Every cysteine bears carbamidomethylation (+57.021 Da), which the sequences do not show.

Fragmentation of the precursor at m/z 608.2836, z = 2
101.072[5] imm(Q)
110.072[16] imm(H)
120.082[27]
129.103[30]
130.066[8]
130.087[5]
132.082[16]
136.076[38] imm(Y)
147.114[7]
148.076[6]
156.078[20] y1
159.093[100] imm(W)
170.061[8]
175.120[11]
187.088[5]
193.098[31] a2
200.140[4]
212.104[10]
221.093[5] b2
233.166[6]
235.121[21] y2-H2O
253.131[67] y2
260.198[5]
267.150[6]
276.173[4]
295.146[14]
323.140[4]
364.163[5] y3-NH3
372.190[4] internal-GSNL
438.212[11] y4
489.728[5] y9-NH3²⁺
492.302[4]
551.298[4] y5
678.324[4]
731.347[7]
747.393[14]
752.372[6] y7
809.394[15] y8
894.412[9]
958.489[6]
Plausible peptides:
#1 GYWGSNLGQPH	confident, 99%
Monoisotopic mass: 1214.5469 Da
Intensity explained: 61%
Bond coverage: 7 of 10
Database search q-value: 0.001
Protein match: Small ribosomal subunit protein uS5 (RPS21, Q5A900)
Residues: 137-147
Protein's organism: Candida albicans
Neutral mass: 1214.553 Da
Cleavage: one end was not made by the enzyme
Residues whose order the peaks leave open: G1-Y2, S5-N6, G8-Q9

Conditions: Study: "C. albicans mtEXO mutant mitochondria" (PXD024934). Sampled organism(s): Candida albicans. Sample conditions: material: isolated mitochondria; extract: FASP trypsin digest. Protease: trypsin. Acquisition: HCD on LTQ Orbitrap Elite.